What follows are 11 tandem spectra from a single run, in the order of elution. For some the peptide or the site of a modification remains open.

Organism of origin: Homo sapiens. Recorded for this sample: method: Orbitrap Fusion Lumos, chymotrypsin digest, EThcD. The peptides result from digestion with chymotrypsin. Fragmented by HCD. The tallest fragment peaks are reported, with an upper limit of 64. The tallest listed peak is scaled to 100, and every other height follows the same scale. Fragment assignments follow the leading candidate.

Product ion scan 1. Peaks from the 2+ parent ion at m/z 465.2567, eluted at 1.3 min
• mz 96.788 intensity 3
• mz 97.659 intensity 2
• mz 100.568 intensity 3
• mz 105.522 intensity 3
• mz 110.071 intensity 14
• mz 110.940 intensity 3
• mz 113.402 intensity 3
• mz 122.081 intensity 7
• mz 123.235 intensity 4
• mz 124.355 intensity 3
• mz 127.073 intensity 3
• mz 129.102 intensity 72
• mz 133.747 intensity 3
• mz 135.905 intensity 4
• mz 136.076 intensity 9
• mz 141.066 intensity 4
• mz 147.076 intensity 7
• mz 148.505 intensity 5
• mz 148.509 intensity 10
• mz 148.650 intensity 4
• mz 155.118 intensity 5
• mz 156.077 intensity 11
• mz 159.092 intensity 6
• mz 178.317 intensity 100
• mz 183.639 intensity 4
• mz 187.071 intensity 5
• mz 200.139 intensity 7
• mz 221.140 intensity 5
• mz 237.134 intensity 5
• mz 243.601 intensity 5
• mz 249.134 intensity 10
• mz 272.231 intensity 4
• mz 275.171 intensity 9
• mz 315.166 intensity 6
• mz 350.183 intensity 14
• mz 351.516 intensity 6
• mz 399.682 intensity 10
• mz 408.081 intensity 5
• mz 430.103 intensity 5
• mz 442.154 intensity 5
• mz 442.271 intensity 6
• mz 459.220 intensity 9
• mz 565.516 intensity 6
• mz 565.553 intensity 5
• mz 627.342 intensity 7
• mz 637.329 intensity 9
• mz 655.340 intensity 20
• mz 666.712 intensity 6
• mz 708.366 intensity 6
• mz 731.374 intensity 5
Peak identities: y2 = 147.076; y3 = 275.171; b2 = 200.139; b3 = 315.166; b5 = 459.220; b7 = 655.340; b7-H2O = 637.329; a7 = 627.342
Peptide matches:
#1 KADGSPVKAG (90%)
Calculated monoisotopic mass: 928.4978 Da
Bonds covered: 5 of 9
Order taken from the database: K1-A2, G4-S5, P6-V7, A9-G10

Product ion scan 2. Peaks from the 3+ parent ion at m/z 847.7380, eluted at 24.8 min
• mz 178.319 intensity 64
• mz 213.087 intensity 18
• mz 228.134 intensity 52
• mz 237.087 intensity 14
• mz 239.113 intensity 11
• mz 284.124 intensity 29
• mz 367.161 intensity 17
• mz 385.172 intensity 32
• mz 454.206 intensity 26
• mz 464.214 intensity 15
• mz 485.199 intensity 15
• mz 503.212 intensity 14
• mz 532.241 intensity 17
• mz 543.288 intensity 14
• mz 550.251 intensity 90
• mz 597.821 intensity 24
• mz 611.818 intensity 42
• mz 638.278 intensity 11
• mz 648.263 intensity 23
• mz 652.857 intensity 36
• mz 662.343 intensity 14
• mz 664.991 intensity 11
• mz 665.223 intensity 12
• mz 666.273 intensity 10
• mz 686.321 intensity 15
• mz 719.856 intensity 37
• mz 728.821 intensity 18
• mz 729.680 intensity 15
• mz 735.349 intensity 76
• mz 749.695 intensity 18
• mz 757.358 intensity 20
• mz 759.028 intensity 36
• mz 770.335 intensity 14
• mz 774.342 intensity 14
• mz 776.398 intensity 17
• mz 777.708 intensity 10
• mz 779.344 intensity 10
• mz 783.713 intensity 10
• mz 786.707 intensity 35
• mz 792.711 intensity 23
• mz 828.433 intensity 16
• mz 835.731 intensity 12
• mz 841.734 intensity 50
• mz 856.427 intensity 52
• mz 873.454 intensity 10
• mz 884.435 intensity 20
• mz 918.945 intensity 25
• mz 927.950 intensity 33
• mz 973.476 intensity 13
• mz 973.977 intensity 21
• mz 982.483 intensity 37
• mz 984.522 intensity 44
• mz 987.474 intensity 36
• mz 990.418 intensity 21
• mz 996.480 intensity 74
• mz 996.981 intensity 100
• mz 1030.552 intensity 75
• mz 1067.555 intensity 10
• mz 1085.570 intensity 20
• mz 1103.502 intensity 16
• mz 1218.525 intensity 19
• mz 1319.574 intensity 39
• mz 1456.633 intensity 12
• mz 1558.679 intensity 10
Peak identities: y5 = 550.251; y7 = 774.342; y9 = 990.418; y10 = 1103.502; b13 2+ = 719.856; b14 2+ = 776.398; b16 2+ = 884.435; b17 2+ = 927.950; b18 2+ = 996.480; y5-H2O = 532.241; y14-NH3 2+ = 770.335; b17-H2O 2+ = 918.945; b18-H2O 2+ = 987.474; precursor-H2O 3+ = 841.734; GAV internal = 228.134; PN[Deamidated]A internal = 284.124; PN[Deamidated]AT internal = 385.172; THTN internal = 454.206; b18 2+ isotope = 996.981
Peptide matches:
#1 TREENGAVKTHTNISESHPN[Deamidated]ATF (55%)

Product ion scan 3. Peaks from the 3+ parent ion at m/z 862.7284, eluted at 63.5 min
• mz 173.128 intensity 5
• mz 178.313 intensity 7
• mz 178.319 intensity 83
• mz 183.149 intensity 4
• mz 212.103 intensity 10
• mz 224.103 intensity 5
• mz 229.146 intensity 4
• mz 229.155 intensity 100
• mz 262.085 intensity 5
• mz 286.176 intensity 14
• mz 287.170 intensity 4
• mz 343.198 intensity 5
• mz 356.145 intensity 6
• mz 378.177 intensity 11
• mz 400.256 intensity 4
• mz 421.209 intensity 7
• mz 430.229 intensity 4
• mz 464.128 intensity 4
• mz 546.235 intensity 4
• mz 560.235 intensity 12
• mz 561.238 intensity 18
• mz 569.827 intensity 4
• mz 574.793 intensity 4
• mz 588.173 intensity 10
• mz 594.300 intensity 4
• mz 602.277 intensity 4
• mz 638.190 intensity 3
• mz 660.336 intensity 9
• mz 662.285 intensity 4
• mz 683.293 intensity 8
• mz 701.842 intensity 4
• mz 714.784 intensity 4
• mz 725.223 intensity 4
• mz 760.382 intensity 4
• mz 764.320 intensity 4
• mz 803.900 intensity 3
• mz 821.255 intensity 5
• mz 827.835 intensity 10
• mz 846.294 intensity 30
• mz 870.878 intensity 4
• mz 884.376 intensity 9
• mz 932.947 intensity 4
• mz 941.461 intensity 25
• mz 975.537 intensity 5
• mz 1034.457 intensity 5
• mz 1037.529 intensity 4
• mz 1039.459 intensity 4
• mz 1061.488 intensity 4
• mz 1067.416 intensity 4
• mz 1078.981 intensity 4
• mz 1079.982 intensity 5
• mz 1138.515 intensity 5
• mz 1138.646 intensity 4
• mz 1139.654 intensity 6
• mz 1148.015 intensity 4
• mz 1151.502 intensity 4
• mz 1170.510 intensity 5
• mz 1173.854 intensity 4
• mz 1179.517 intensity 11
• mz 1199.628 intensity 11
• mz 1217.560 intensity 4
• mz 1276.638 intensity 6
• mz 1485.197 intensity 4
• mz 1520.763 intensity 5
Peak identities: y2 = 229.155; y3 = 286.176; y4 = 343.198; y5 = 430.229; y7 = 602.277; y11 = 1067.416; b10 2+ = 574.793; b12 = 1276.638; b15 2+ = 760.382; b16 2+ = 803.900; b21 2+ = 1078.981; b24 2+ = 1179.517; b11-H2O 2+ = 594.300; b14-H2O 2+ = 701.842; b24-H2O 2+ = 1170.510; GGP internal = 212.103; C[Carbamidomethyl]MGD internal = 464.128
Peptide matches:
#1 TKIKDAM[Oxidation]IC[Carbamidomethyl]AGASGVSSC[Carbamidomethyl]MGDSGGPL (90%)
Calculated monoisotopic mass: 2585.1594 Da
Bonds covered: 9 of 25
Organism: Bos taurus
Order taken from the database: T1-A10, G11-A12, S13-V15, S17-M19, G20-D21, P25-L26

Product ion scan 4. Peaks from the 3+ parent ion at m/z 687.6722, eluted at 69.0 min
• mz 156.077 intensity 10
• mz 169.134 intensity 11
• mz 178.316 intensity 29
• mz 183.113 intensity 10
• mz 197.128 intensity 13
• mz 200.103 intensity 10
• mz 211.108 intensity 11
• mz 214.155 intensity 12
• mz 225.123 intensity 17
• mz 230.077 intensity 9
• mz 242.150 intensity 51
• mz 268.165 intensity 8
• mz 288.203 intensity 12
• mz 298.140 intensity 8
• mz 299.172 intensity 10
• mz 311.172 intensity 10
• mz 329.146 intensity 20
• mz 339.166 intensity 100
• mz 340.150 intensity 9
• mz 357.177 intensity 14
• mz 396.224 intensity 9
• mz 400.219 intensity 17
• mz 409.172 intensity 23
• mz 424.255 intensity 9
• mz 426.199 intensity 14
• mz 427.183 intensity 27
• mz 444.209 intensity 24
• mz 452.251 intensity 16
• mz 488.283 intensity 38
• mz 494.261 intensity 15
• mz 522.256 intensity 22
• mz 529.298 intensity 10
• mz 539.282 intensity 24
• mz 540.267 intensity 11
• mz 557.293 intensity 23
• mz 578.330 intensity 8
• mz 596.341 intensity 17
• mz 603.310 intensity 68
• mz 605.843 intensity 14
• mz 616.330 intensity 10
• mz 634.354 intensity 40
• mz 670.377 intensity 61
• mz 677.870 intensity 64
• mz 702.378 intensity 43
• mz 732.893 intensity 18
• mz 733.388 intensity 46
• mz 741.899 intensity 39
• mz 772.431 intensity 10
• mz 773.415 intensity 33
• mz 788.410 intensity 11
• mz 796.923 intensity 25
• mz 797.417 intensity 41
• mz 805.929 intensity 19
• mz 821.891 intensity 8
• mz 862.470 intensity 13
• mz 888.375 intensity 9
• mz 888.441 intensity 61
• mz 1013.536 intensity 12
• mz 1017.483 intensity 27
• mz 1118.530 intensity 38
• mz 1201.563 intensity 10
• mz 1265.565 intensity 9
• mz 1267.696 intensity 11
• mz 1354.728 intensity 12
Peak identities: y2 = 288.203; y4 = 488.283; y5 = 603.310; y6 = 702.378; y7 = 773.415; y8 = 888.441; y9 = 1017.483; y10 = 1118.530; y11 = 1265.565; b2 = 242.150; b3 = 299.172; b4 = 400.219; b6 = 596.341; y11-CH4SO = 1201.563; y15-H2O 2+ = 821.891; b2-NH3 = 225.123; b6-H2O = 578.330; a2 = 214.155; PVA internal = 268.165; AVDA internal = 357.177; PVAQ internal = 396.224
Peptide matches:
#1 LQGTPVAQM[Oxidation]TEDAVDAERL via the M+1 peak (99%)
Calculated monoisotopic mass: 2058.9892 Da
Bonds covered: 13 of 18
Organism: Homo sapiens
Order taken from the database: L1-Q2, P5-V6, A7-Q8, A16-E17, R18-L19

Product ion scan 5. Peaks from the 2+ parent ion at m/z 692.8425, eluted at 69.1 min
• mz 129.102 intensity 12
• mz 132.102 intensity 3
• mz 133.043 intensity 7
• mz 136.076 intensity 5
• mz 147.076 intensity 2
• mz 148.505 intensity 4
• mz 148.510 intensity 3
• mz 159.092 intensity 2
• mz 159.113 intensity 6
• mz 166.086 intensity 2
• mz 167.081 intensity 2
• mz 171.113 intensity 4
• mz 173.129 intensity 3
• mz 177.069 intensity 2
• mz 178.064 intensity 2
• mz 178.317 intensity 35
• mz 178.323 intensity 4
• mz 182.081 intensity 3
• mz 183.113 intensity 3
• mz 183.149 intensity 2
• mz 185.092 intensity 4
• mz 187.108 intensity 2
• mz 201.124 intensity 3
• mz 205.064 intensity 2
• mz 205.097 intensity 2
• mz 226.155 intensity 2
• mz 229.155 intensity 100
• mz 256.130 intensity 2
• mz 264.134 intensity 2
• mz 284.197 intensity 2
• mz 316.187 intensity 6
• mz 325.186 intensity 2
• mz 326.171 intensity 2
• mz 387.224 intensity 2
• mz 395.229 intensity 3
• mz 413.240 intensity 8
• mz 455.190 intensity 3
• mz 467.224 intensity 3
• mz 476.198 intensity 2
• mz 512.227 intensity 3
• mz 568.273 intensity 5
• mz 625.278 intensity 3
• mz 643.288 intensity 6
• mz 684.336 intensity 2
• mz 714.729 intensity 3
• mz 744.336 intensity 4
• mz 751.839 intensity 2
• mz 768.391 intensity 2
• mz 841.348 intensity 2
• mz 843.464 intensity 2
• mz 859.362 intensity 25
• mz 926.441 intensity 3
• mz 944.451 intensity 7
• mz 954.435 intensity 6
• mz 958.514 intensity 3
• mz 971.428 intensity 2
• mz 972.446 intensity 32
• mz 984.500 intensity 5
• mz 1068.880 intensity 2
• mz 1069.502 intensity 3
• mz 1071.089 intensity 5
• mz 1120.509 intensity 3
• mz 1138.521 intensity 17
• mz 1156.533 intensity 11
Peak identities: y1 = 132.102; y2 = 229.155; y3 = 316.187; y4 = 413.240; b2 = 205.064; b6 = 643.288; b7 = 744.336; b8 = 859.362; b9 = 972.446; b10 = 1069.502; b11 = 1156.533; y4-H2O = 395.229; b6-H2O = 625.278; b8-H2O = 841.348; b9-H2O = 954.435; b11-H2O = 1138.521; a2 = 177.069; a9 = 944.451; precursor-NH3 2+ = 684.336; PS-H2O internal = 167.081; TV-CO internal = 173.129; TV-H2O internal = 183.113; PS internal = 185.092; TV internal = 201.124; DLP internal = 326.171; THTD internal = 455.190; HTDL internal = 467.224
Peptide matches:
#1 TCTVTHTDLPSPL (99%)
Calculated monoisotopic mass: 1383.6704 Da
Bonds covered: 8 of 12
Order taken from the database: T1-C2, T3-H6

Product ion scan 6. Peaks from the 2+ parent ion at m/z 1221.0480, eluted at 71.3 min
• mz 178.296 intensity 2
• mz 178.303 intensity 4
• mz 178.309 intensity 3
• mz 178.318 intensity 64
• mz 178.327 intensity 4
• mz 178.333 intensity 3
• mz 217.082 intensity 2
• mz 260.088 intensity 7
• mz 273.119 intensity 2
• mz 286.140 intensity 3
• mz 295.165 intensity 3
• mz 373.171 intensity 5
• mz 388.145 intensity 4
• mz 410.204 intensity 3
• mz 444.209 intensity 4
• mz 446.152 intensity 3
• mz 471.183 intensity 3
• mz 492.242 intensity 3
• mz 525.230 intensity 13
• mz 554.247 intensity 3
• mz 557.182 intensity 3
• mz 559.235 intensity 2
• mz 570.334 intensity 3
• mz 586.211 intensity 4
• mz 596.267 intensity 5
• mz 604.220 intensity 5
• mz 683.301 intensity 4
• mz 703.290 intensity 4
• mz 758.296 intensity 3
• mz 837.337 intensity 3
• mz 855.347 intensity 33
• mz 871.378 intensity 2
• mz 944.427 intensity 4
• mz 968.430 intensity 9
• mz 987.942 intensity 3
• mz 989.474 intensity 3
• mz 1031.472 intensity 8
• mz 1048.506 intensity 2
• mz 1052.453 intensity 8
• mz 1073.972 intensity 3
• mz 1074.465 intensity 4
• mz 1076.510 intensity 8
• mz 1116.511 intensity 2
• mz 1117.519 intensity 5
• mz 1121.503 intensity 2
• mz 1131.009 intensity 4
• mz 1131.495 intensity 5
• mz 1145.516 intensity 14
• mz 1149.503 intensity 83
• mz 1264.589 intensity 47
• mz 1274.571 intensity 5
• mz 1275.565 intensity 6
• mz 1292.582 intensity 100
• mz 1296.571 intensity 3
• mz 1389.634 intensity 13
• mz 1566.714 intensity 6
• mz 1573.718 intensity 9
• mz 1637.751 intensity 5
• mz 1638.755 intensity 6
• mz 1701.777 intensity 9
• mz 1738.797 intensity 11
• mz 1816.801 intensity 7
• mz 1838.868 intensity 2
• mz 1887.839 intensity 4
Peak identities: y2 = 295.165; y5 = 554.247; y10 = 1052.453; y11 = 1149.503; y12 = 1296.571; y14 = 1566.714; y15 = 1637.751; y16 = 1738.797; b2 = 217.082; b6 = 604.220; b7 = 703.290; b10 = 1031.472; b11 = 1145.516; b12 = 1292.582; b13 = 1389.634; b15 = 1573.718; b16 = 1701.777; b17 = 1816.801; b18 = 1887.839; b18 2+ = 944.427; b19 2+ = 987.942; b21 2+ = 1073.972; y11-H2O = 1131.495; y18-NH3 2+ = 968.430; b5-H2O = 471.183; b6-H2O = 586.211; b12-H2O = 1274.571; b12-NH3 = 1275.565; b22-H2O 2+ = 1121.503; a11 = 1117.519; a12 = 1264.589; SGD internal = 260.088; SGQ internal = 273.119; GDL internal = 286.140; SGDL internal = 373.171; SGQN[Deamidated] internal = 388.145; PPSQ internal = 410.204; QN[Deamidated]VT internal = 444.209; PPSQD internal = 525.230; PPSQDA internal = 596.267; b21 2+ isotope = 1074.465; y15 isotope = 1638.755
Peptide matches:
#1 SESGQN[Deamidated]VTARNFPPSQDASGDLY (98%)
Calculated monoisotopic mass: 2440.0779 Da
Bonds covered: 15 of 22
Order taken from the database: S1-E2, S3-N6, P14-S15, G20-D21, L22-Y23

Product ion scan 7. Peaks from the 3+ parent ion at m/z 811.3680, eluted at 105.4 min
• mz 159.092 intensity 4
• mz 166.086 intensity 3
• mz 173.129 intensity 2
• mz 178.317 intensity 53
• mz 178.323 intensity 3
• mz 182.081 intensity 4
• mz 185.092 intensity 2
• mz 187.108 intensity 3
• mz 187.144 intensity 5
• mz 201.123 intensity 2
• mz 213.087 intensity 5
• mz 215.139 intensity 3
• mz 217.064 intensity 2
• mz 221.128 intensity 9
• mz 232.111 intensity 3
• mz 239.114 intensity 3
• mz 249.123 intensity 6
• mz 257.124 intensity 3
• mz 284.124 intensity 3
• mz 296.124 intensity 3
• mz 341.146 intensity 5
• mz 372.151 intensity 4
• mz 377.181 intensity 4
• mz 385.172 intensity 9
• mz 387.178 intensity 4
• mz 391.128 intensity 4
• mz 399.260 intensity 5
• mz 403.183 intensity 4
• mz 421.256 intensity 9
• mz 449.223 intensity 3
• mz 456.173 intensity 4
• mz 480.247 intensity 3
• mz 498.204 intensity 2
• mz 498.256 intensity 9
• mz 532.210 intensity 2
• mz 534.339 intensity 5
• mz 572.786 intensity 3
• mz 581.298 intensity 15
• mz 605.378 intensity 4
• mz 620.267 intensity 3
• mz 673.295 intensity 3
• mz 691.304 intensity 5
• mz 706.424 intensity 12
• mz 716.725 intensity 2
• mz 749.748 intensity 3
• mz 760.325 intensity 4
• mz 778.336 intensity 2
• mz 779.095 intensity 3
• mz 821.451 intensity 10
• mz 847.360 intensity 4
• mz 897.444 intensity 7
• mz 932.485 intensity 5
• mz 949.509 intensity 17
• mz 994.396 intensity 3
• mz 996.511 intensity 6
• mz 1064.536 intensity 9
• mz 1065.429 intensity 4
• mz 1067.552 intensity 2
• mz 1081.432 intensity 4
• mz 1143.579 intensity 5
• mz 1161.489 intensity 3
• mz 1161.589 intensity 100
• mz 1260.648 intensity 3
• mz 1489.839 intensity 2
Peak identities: y1 = 166.086; y3 = 421.256; y4 = 534.339; y5 = 605.378; y6 = 706.424; y7 = 821.451; y8 = 949.509; y9 = 1064.536; y10 = 1161.589; y10 2+ = 581.298; y11 = 1260.648; b2 = 249.123; b3 = 377.181; b5 = 620.267; b6 = 691.304; b7 = 778.336; y8-NH3 = 932.485; y10-H2O = 1143.579; y10-NH3 2+ = 572.786; b6-H2O = 673.295; b7-H2O = 760.325; b8-H2O = 847.360; b9-H2O = 994.396; a2 = 221.128; PD-CO internal = 185.092; PD internal = 213.087; QQ internal = 257.124; PDQ internal = 341.146; QQN[Deamidated] internal = 372.151; PDQD internal = 456.173
Peptide matches:
#1 TFQQN[Deamidated]ASSM[Oxidation]C[Carbamidomethyl]VPDQDTAIRVF (65%)
#2 TFQQ[Deamidated]NASSM[Oxidation]C[Carbamidomethyl]VPDQDTAIRVF (30%)

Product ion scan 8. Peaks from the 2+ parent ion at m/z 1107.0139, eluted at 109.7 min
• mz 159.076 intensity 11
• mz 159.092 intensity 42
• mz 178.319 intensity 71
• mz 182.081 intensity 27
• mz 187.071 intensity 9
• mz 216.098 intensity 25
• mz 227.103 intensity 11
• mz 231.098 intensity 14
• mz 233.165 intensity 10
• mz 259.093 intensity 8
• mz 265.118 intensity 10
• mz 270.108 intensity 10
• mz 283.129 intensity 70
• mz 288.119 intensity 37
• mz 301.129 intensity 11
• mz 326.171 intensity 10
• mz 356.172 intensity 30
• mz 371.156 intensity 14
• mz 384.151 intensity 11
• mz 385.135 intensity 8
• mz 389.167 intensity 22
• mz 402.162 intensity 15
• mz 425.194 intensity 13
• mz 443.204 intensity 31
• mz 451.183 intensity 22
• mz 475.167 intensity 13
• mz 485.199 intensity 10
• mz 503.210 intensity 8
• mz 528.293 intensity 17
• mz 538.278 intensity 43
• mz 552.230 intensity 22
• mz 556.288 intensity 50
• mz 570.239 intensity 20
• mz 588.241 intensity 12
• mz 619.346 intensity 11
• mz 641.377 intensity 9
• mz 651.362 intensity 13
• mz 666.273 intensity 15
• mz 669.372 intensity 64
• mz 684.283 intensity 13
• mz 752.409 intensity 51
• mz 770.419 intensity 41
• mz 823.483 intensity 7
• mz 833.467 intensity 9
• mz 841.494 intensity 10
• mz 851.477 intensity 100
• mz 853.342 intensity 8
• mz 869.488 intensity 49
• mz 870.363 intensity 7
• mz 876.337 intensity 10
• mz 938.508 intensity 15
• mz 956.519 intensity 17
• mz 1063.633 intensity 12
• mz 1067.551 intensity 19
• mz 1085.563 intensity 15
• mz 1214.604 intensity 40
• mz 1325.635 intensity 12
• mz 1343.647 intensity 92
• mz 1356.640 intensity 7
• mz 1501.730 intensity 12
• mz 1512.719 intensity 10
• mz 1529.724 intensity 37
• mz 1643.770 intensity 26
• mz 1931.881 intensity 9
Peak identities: y1 = 182.081; y2 = 283.129; y5 = 570.239; y6 = 684.283; y7 = 870.363; b3 = 356.172; b4 = 443.204; b5 = 556.288; b6 = 669.372; b7 = 770.419; b8 = 869.488; b9 = 956.519; b10 = 1085.563; b11 = 1214.604; b12 = 1343.647; b13 = 1529.724; b14 = 1643.770; y2-H2O = 265.118; y4-H2O = 451.183; y5-H2O = 552.230; y6-H2O = 666.273; y7-NH3 = 853.342; b4-H2O = 425.194; b5-H2O = 538.278; b6-H2O = 651.362; b7-H2O = 752.409; b8-H2O = 851.477; b9-H2O = 938.508; b10-H2O = 1067.551; b12-H2O = 1325.635; a5 = 528.293; a6 = 641.377; a8 = 841.494; a13 = 1501.730; TG internal = 159.076; GE internal = 187.071; NT internal = 216.098; ET internal = 231.098; EE internal = 259.093; TGE-H2O internal = 270.108; TGE internal = 288.119; WN internal = 301.129; TGET internal = 389.167; NTGE internal = 402.162; SEEE internal = 475.167; immonium W = 159.092
Peptide matches:
#1 FAHSILTVSEEEWNTGETY (90%)
Calculated monoisotopic mass: 2211.9960 Da
Bonds covered: 14 of 18
Order taken from the database: F1-H3, T15-E17

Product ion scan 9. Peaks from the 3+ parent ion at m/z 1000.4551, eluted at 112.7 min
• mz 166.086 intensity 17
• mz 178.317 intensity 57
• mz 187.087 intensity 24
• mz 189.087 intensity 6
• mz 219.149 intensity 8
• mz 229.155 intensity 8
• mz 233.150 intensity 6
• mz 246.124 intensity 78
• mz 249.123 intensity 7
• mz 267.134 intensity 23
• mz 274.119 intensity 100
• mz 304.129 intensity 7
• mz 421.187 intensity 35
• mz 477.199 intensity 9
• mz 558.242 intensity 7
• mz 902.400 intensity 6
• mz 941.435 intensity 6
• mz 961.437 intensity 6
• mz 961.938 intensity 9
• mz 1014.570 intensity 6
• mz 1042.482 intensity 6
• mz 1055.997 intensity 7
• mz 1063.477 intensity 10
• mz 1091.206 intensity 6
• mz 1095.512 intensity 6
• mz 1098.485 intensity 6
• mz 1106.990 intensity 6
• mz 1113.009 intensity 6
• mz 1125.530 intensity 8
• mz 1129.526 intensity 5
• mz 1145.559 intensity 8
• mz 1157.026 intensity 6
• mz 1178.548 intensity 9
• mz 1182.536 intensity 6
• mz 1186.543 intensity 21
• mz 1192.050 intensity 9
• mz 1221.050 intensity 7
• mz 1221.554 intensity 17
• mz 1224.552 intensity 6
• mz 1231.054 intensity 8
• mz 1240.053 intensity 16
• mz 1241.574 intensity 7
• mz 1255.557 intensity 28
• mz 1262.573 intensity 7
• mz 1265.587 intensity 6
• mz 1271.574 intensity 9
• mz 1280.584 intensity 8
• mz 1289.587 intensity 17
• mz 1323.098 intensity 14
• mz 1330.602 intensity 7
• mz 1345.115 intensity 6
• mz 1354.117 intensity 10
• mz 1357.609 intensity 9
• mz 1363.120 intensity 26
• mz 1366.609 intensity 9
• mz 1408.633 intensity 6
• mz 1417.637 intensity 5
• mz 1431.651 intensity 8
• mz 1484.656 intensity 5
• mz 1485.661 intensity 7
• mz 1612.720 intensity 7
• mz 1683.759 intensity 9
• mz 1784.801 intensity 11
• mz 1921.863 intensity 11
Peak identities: y1 = 166.086; y2 = 267.134; y10 = 1255.557; y12 = 1484.656; y13 = 1612.720; y14 = 1683.759; y15 = 1784.801; y16 = 1921.863; y16 2+ = 961.437; y20 2+ = 1182.536; y21 2+ = 1240.053; y22 2+ = 1289.587; y23 2+ = 1363.120; b2 = 274.119; b3 = 421.187; b20 2+ = 1192.050; b21 2+ = 1265.587; b22 2+ = 1323.098; b23 2+ = 1366.609; y2-H2O = 249.123; y21-H2O 2+ = 1231.054; y22-H2O 2+ = 1280.584; y23-H2O 2+ = 1354.117; b23-H2O 2+ = 1357.609; b24-NH3 2+ = 1408.633; a2 = 246.124; ST internal = 189.087; FVDD internal = 477.199; y16 2+ isotope = 961.938; y12 isotope = 1485.661
Peptide matches:
#1 SWFVDDVEVHTAQTQPREEQFN[Deamidated]STF via the M+1 peak (90%)
Calculated monoisotopic mass: 2997.3417 Da
Bonds covered: 15 of 24
Order taken from the database: S1-W2, D6-V9, T14-Q15, P16-Q20

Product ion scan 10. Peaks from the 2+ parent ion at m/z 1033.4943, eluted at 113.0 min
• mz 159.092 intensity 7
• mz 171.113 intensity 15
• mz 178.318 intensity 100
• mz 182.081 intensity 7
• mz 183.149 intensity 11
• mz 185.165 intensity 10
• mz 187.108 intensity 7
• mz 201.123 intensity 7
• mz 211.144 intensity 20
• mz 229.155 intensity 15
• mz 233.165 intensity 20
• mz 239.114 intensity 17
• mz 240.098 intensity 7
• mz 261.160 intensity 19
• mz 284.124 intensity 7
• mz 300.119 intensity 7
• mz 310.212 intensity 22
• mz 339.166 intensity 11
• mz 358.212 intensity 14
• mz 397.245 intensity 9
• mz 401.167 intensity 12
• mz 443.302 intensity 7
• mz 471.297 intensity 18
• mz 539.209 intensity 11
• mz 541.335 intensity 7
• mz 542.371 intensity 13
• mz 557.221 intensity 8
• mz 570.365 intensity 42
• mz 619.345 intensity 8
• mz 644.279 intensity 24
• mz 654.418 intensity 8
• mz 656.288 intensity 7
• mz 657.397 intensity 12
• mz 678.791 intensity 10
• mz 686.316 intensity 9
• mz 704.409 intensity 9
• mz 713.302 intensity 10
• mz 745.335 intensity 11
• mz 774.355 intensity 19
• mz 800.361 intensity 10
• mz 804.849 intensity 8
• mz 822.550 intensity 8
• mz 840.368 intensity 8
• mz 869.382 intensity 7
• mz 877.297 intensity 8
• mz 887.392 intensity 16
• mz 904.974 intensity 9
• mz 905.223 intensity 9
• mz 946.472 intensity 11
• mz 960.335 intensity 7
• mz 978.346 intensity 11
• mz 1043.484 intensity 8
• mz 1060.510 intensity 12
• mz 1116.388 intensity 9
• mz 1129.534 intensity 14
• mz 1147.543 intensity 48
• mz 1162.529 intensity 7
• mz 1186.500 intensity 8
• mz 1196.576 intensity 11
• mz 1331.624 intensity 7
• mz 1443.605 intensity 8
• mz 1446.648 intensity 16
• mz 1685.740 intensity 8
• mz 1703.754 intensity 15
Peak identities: b2 = 261.160; b3 = 358.212; b4 = 471.297; b5 = 570.365; b6 = 657.397; b8 = 946.472; b9 = 1060.510; b10 = 1147.543; b12 = 1331.624; b13 = 1446.648; b9-NH3 = 1043.484; b10-H2O = 1129.534; b16-H2O = 1703.754; a2 = 233.165; a4 = 443.302; a5 = 542.371; PSD internal = 300.119; PLV internal = 310.212; PLVS internal = 397.245; PSDT internal = 401.167; PLVSC[Carbamidomethyl]E internal = 686.316
Peptide matches:
#1 LFPLVSC[Carbamidomethyl]ENSPSDTSSVAVG (90%)
Calculated monoisotopic mass: 2064.9674 Da
Bonds covered: 10 of 19
Order taken from the database: L1-F2, C7-E8, P11-S12, T14-G20

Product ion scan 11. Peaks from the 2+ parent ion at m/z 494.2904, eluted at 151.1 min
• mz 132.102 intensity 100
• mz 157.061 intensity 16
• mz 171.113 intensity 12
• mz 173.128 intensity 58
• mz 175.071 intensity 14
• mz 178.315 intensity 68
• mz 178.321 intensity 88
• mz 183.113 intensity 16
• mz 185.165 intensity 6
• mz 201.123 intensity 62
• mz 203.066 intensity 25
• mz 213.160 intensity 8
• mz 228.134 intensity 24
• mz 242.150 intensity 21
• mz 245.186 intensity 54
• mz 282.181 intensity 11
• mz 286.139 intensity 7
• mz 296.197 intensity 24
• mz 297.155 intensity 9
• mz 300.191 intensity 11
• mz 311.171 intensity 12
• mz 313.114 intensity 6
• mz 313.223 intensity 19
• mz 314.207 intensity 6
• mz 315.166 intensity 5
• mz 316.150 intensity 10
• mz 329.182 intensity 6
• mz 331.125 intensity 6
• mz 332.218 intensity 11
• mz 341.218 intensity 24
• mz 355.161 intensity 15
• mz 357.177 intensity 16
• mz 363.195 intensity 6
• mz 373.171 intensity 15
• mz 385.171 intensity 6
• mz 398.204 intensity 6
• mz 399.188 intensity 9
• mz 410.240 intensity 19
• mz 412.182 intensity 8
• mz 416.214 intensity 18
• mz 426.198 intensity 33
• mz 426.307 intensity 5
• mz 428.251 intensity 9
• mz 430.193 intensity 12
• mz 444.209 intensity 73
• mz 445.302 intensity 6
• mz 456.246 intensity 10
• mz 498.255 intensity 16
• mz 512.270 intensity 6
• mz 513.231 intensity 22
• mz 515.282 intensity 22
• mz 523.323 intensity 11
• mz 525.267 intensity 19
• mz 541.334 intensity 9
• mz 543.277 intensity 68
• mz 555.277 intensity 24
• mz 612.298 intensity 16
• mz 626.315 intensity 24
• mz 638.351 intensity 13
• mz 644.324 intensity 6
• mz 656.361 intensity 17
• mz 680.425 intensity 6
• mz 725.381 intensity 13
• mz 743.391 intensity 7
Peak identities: y1 = 132.102; y2 = 245.186; y3 = 332.218; y4 = 445.302; b2 = 203.066; b3 = 316.150; b4 = 373.171; b5 = 444.209; b6 = 543.277; b7 = 656.361; b8 = 743.391; y3-H2O = 314.207; b4-H2O = 355.161; b5-H2O = 426.198; b6-H2O = 525.267; b7-H2O = 638.351; b8-H2O = 725.381; a2 = 175.071; a5 = 416.214; a6 = 515.282; GAV internal = 228.134; LGA internal = 242.150; VIS-H2O internal = 282.181; DLG internal = 286.139; VIS internal = 300.191; LGAV internal = 341.218; DLGA internal = 357.177
Peptide matches:
#1 SDLGAVISLL (99%)
Calculated monoisotopic mass: 986.5648 Da
Bonds covered: 8 of 9
Organism: Homo sapiens
Order taken from the database: S1-D2